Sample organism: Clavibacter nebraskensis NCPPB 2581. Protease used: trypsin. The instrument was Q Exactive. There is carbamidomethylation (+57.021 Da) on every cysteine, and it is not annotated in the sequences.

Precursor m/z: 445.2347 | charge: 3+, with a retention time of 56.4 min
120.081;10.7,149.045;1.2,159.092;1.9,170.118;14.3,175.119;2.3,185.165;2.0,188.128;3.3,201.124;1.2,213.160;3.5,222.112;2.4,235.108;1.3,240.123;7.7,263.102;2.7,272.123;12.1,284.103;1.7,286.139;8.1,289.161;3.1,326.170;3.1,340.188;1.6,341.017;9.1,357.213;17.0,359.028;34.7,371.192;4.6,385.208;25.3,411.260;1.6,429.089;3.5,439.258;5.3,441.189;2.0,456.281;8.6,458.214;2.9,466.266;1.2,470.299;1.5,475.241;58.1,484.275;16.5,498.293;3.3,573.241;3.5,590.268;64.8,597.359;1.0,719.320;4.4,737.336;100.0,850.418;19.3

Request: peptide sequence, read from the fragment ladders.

Precursor m/z = 445.2347, charge = 3+, neutral mass = 1332.682 Da.

Starting from water plus a proton (19.018), the y series reads from the C-terminus:
y1 175.119: +156.101 = R
y2 289.161: +114.042 = N
y3 475.241: +186.080 = W
y4 590.268: +115.027 = D
y5 737.336: +147.068 = F
y6 850.418: +113.082 = L/I
From the final y ion to the full peptide (MH+): 483.27 = residues not identified by this step

b fragments, read from the N-terminus, starting with one proton (1.007):
b 272.123: +271.116 = perhaps D + R (order unknown)
b 385.208: +113.085 = L/I
b 484.275: +99.067 = V
b 597.359: +113.084 = L/I

The steps fix [271.116 Da]LVLFDWNR, where a mass stands for residues that they leave open. I and L are not distinguished.

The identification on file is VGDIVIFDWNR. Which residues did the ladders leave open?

271.116 = VGD (calculated 271.117)
Peptide mass: 1332.683 Da (calculated).

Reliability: confident
Ion assignments:
120.08 imm. F
159.09 imm. W
175.12 y1+
185.17 internal IV-CO
213.16 internal IV
235.11 internal FD-CO
263.10 internal FD
272.12 b3+
286.14 internal GDI
289.16 y2+
357.21 a4+
385.21 b4+
456.28 a5+
458.21 y3-NH3+
466.27 b5-H2O+
475.24 y3+
484.28 b5+
573.24 y4-NH3+
590.27 y4+
597.36 b6+
719.32 y5-H2O+
737.34 y5+
850.42 y6+